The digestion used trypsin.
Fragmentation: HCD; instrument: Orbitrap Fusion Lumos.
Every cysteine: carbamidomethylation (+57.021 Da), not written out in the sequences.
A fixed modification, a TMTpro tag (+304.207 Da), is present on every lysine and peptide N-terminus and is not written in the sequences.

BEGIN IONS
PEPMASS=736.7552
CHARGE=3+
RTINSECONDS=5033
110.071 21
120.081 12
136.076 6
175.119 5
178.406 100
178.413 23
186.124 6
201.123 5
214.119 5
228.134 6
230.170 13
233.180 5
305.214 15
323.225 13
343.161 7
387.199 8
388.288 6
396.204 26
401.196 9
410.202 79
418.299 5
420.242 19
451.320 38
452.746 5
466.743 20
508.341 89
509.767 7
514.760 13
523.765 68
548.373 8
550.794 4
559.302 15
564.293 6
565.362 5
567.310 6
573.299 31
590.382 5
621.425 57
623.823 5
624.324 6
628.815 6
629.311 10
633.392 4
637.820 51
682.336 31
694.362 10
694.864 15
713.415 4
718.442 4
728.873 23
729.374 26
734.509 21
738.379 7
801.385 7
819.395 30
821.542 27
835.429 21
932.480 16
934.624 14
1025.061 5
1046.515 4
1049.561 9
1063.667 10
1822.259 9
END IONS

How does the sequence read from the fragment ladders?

The precursor, m/z 736.7552 with charge state 3+, has neutral mass 2207.244 Da.

Take water plus a proton (19.018) as the start and read the y series from the C-terminus:
y1 451.320: +432.302 = K(+304.21)
y2 508.341: +57.021 = G
y3 621.425: +113.084 = L/I
y4 734.509: +113.084 = L/I
y5 821.542: +87.033 = S
y6 934.624: +113.082 = L/I
y7 1063.667: +129.043 = E
From the last y ion to the intact peptide (MH+): 1144.58 = a gap that this step does not resolve

b ladder as read from the N-terminus, with a proton (1.007) as the base:
b1 420.242: +419.235 = D with the terminal +304.21
b2 567.310: +147.068 = F
b3 682.336: +115.026 = a mass that would fit D
b4 819.395: +137.059 = H
b5 932.480: +113.085 = L/I
b6 1046.515: +114.035 = N

Between the cleavages of b 1046.515 and y 1063.667, by the precursor mass: 99.08 = V

Combined: DF[115.026 Da]HLNVELSLLGK. These steps give only the mass of each gap. L is written for L/I.

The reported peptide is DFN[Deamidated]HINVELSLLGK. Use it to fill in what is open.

Gap 115.026 -> N[Deamidated] (115.027)
Whole peptide: calculated 2207.245 Da, measured 2207.244.

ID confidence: near certain, 99%
What each peak is:
- y(2), 508.341
- b(4)^2, 410.202
- b(6)^2, 523.765
- y(3), 621.425
- b(8)^2, 637.820
- y(1), 451.320
- b(3), 682.336
- b(7)^2, 573.299
- b(4), 819.395
- y(5), 821.542
- b(10)-18^2 13C, 729.374
- b(10)-18^2, 728.873
- immonium H, 110.071
- y(4), 734.509
- b(5)^2, 466.743
- b(1), 420.242
- b(5), 932.480
- b(9)^2 13C, 694.864
- cleaved tag, 305.214
- y(6), 934.624
- b(6)-18^2, 514.760
- immonium F, 120.081
- y(7), 1063.667
- b(9)^2, 694.362
- b(8)-17^2, 629.311
- b(4)-18^2, 401.196
- b(4)-18, 801.385
- internal-NVE, 343.161
- internal-NV-28, 186.124
- b(7)-18^2, 564.293
- b(8)-18^2, 628.815
- internal-IN, 228.134
- b(2), 567.310
- internal-NV, 214.119
- internal-LS, 201.123
- b(6), 1046.515